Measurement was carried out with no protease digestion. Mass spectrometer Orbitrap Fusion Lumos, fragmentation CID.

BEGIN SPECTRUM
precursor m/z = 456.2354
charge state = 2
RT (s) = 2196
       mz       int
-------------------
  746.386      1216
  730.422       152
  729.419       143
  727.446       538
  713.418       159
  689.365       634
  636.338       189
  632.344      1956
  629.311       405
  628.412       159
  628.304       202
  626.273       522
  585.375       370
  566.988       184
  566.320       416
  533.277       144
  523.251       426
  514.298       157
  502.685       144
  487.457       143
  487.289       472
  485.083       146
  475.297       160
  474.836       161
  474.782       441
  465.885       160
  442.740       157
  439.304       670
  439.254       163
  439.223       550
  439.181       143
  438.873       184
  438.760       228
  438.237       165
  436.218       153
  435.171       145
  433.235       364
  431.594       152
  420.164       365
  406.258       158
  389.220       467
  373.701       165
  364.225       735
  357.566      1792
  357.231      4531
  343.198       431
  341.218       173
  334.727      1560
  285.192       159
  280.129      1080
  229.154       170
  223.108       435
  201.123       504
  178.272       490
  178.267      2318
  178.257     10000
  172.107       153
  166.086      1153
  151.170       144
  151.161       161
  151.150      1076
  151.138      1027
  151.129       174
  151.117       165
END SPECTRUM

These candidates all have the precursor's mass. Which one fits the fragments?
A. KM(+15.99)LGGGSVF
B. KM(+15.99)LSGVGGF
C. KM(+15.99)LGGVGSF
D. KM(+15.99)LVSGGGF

Option B. The number of matched b and y ions is 6 for A, 12 for B, 6 for C and 10 for D.

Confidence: 99%
Ion assignments:
166.086  y1
223.108  y2
280.129  y3
436.218  y5
523.251  y6
636.338  y7
389.220  b3
533.277  b5
632.344  b6
689.365  b7
746.386  b8
373.701  b8^2